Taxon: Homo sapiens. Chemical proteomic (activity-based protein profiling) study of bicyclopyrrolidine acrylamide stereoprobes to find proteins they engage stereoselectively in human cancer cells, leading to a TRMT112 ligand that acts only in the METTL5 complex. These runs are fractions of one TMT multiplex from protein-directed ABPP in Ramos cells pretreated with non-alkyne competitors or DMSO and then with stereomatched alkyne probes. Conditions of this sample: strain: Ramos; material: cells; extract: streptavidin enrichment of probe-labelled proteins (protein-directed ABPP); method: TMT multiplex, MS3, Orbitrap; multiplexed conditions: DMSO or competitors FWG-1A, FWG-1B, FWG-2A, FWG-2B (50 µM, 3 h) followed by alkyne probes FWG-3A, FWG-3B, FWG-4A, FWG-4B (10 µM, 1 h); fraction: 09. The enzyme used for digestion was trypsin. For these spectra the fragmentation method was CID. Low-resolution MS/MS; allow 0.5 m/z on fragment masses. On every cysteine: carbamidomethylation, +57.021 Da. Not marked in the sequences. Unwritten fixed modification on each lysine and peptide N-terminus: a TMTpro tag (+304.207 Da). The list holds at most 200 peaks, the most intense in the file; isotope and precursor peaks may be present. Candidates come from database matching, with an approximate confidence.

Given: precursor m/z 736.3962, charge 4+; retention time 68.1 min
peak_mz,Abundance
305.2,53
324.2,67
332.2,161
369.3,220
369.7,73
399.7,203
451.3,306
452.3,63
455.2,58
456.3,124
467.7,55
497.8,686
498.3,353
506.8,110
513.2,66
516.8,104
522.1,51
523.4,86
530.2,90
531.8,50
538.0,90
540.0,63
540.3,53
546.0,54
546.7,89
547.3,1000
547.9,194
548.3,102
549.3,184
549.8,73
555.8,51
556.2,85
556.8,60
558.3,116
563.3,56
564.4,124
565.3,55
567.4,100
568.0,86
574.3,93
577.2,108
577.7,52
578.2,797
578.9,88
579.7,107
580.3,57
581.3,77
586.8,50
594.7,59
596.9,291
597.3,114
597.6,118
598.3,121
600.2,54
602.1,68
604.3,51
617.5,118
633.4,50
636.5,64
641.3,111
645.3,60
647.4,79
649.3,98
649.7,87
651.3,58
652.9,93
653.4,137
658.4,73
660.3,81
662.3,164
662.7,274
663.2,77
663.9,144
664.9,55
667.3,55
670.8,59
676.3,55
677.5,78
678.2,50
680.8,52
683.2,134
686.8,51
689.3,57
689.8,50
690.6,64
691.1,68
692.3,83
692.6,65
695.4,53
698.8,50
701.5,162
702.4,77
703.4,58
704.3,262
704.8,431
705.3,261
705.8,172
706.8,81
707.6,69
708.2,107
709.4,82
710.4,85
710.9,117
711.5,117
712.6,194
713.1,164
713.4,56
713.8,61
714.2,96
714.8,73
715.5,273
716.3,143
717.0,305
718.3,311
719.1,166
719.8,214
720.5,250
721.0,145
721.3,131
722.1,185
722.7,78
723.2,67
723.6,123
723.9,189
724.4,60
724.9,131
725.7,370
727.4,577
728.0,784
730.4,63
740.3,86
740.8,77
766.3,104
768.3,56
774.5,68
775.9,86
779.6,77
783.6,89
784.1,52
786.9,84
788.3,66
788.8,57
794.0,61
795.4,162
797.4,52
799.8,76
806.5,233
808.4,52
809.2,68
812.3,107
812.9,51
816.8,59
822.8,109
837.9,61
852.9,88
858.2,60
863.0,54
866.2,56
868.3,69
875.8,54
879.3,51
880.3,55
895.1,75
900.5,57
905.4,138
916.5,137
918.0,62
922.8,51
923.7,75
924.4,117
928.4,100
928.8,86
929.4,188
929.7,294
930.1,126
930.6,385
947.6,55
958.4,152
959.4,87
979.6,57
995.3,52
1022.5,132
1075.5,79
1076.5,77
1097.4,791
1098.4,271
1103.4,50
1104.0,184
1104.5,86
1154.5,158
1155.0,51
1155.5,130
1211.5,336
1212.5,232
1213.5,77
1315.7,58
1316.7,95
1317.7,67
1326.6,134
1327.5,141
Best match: KPVVTFQAHDGPVYSMVSTDR
Confidence in the match: 0.99
PTMs: only the fixed ones | Formula: C119[13C]14H210N30[15N]4O38S | Calculated monoisotopic mass: 2941.5617 Da | Precursor error: -2.0 ppm | Intensity explained: 14% | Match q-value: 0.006 | Source protein: THO complex subunit 6 (THOC6, Q86W42) | Residues: 67-87 | Species: Homo sapiens | Neutral mass: 2941.556 Da | Order not fixed by the main ion series: P2-T5, F6-Q7, A8-H9, P12-V13, V17-T19, D20-R21
Matched peaks: 577.2 y5, 708.2 y6, 795.4 y7, 958.4 y8, 1154.5 y10, 1211.5 y11, 1326.6 y12, 905.4 y16^2+, 369.3 b1^2+, 704.8 b7^2+, 717.0 b14^3+, 1327.5 b19^2+, 806.5 a2, 578.2 y10^2+ or b10^3+, 959.4 y8 M+1, 1212.5 y11 M+1